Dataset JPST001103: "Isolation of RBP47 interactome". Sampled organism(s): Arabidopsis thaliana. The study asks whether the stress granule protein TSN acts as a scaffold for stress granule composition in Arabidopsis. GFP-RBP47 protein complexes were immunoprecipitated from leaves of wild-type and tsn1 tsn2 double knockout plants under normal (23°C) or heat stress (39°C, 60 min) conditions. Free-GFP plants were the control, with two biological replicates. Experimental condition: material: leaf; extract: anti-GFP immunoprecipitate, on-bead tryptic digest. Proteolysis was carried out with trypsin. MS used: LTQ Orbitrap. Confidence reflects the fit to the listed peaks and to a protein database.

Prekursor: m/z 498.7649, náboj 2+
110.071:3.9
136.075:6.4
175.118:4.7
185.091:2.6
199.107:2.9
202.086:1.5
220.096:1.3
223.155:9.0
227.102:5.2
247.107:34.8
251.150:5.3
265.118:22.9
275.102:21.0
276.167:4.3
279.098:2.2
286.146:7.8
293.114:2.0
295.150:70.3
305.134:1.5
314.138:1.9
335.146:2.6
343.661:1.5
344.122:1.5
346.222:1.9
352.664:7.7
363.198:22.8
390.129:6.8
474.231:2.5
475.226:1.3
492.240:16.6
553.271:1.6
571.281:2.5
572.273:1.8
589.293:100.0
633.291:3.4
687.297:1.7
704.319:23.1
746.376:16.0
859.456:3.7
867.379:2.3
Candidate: HILSAGQDR - 99%
Modifications: none
Calculated mass: 995.5148 Da
Precursor error: +0.4 ppm
Share of listed intensity explained: 17%
Cleavages seen: 5 of 8
Order not shown by the fragments: S4-A5, G6-D8
Peak annotations:
175.118,y1
475.226,y4
633.291,y6
746.376,y7
859.456,y8
251.150,b2
265.118,y5-NH3++
346.222,b3-H2O
223.155,a2
110.071,immonium H
Likely also present: EYDPESTR, 2+, precursor 498.72. Ions: y2 276.167, b2 293.114, y3 363.198, y4 492.240, y5 589.293, y6 704.319, y7 867.379